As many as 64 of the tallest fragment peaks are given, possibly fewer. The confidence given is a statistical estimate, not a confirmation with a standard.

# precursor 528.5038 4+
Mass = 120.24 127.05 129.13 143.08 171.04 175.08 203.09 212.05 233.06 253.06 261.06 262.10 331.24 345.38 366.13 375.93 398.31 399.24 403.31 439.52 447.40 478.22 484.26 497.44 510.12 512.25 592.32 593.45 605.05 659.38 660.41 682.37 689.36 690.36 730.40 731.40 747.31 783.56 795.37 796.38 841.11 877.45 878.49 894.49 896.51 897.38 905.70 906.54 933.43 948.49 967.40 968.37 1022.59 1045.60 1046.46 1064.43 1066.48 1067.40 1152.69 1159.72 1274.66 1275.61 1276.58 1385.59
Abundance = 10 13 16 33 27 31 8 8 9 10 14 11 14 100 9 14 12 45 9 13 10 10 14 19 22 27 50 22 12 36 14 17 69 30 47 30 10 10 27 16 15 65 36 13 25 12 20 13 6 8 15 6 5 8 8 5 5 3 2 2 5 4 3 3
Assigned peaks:
ion	m/z
y2	262.10
y3	399.24
y4	512.25
y5	659.38
y6	730.40
y7	877.45
y7++	439.52
y8	948.49
y9	1045.60
y10	1159.72
y11	1274.66
y13++	783.56
y14++	841.11
y15++	905.70
b2	171.04
b9	1066.48
y1-H2O	129.13
y12-NH3	1385.59
y15-H2O++	896.51
b12-H2O++	682.37
a2	143.08
y5 13C	660.41
y7 13C	878.49
b9 13C	1067.40
y11 13C	1275.61
Shortlist:
#1 VAMEDYKDNPAFAFLHDK, almost certain, 99%
Modifications: none; Error: +1.5 ppm; Share of listed intensity explained: 42%; Bond coverage: 14 of 17; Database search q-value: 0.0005; Protein match: SURP and G-patch domain-containing protein 1 (SUGP1, Q8IWZ8); Observed mass: 2109.986 Da; Order taken from the database: V1-A2, Y6-K7, D17-K18

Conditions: This sample is of Homo sapiens origin. Sample details: strain: HEK293T; material: cells; extract: GFP-Trap immunoprecipitate, on-bead tryptic digest. Proteolysis was carried out with trypsin. Spectra were acquired by HCD fragmentation; the instrument was Orbitrap Fusion. Low-resolution MS/MS; allow 0.5 m/z on fragment masses.